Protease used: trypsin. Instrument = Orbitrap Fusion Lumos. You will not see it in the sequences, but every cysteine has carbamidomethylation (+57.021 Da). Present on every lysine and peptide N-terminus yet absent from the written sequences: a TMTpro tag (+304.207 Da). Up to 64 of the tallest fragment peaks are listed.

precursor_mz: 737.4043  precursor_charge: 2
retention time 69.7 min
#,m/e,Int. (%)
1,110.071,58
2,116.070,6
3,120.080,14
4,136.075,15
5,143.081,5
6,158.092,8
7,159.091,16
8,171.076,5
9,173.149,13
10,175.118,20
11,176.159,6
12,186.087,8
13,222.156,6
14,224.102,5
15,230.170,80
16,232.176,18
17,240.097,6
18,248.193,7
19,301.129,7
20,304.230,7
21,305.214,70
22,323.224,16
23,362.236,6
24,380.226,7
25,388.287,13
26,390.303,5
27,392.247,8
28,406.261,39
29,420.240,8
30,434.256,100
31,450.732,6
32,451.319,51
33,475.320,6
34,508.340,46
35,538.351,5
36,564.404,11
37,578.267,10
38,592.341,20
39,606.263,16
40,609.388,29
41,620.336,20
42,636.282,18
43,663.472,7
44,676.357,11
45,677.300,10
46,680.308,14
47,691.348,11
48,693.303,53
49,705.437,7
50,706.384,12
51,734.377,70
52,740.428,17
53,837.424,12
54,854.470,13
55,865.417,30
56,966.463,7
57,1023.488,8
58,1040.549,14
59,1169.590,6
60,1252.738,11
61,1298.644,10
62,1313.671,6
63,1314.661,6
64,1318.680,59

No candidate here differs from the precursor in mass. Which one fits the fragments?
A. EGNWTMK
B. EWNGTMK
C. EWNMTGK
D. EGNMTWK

Choose C, EWNMTGK.

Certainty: high, 99%
Peak labels: imm(W) at 159.091, WN internal at 301.129, cleaved tag at 305.214, a1 at 406.261, b1 at 434.256, y1 at 451.319, y2 at 508.340, a2 at 592.341, y3 at 609.388, b2 at 620.336, a3 at 706.384, b3 at 734.377, y4 at 740.428, a4 at 837.424, y5 at 854.470, b4 at 865.417, b5 at 966.463, b6 at 1023.488, y6 at 1040.549